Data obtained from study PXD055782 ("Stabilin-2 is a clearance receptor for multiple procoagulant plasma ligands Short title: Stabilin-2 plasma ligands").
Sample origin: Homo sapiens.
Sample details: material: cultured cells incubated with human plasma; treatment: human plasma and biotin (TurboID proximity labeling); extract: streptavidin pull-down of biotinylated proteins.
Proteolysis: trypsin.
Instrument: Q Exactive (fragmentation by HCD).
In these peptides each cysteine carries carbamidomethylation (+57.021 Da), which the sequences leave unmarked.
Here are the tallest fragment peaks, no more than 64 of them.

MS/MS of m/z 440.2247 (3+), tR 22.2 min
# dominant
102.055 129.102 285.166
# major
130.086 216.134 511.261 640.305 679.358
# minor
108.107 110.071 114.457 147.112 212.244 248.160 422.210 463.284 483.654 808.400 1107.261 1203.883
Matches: {"RQPEESESKTK": "99%"}
Modifications: none | Calculated mass: 1317.6525 Da | Explained intensity: 83% | Bonds covered: 6 of 10 | From protein: Protein SON (SON, P18583) | Organism: Homo sapiens | Order not shown by the fragments: R1-Q2, P3-E4, S6-E7, S8-K9
Peak annotations: y1 147.112 | y2 248.160 | y4 463.284 | y6 679.358 | y7 808.400 | b2 285.166 | b4 511.261 | b5 640.305 | y1-18 129.102 | y1-17 130.086 | int(SK) 216.134 | immonium E 102.055